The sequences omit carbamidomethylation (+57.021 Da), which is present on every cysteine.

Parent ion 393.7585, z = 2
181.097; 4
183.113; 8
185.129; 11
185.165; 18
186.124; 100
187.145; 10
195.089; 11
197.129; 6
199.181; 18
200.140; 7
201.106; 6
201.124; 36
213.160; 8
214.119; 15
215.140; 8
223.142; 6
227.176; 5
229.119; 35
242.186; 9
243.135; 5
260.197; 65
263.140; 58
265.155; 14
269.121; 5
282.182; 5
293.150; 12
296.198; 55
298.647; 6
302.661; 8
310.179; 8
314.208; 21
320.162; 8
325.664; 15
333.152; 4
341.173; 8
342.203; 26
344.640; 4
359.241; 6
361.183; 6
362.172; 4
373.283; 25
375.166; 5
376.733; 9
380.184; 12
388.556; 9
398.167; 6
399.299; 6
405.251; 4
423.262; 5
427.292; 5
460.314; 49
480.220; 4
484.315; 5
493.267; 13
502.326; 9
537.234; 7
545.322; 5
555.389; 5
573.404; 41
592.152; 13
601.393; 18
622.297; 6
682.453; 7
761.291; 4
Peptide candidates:
  NVLSLIK (0.85)
Mass error: +1.7 ppm
Intensity explained: 43%
Bond coverage: 4 of 6
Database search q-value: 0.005
Observed mass: 785.502 Da
Fragment matches: y2+ at 260.197, y3+ at 373.283, y4+ at 460.314, y5+ at 573.404, b2+ at 214.119, y2-H2O+ at 242.186, y5-H2O+ at 555.389, b3-NH3+ at 310.179, a2+ at 186.124, LSL-H2O internal at 296.198, LSL internal at 314.208, LSLI internal at 427.292

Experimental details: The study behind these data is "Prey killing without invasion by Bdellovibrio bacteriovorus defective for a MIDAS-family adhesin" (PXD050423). Recorded for this sample: organism: Escherichia coli prey with Bdellovibrio bacteriovorus predator; strain: B. bacteriovorus HD100 Δbd0875 on E. coli S17-1; material: empty bdelloplasts enriched by Percoll gradient; genotype: predator deletion of bd0875 (MIDAS adhesin). The proteins had been digested by trypsin. Instrument and fragmentation method: Q Exactive, HCD.